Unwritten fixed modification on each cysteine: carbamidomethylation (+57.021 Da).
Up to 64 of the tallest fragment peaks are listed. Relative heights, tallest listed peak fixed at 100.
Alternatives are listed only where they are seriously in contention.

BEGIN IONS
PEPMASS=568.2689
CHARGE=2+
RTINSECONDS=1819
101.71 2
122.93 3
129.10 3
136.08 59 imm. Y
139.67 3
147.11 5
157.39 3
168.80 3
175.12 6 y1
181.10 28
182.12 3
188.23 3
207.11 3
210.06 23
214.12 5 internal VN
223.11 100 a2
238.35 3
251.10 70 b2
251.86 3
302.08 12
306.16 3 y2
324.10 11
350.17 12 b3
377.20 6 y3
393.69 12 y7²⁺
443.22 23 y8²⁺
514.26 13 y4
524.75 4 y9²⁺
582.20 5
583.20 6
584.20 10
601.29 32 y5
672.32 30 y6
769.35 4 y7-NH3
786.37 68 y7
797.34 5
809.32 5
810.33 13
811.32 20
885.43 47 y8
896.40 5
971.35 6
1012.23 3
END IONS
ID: SYVNASHAMR (99%)
Monoisotopic mass: 1134.5240 Da | Precursor error: -0.7 ppm | Intensity explained: 73% | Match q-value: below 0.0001 | Species: Liquorilactobacillus hordei | Measured neutral mass: 1134.523 Da | Order not fixed by the main ion series: none

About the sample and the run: Sample conditions: organism: Liquorilactobacillus hordei; strain: TMW 1.1822; material: whole culture cells; treatment: none (single culture); time: 10 hour; medium: water kefir medium. The proteins underwent trypsin digestion. Peptides were fragmented with HCD and the spectra were recorded on Q Exactive HF.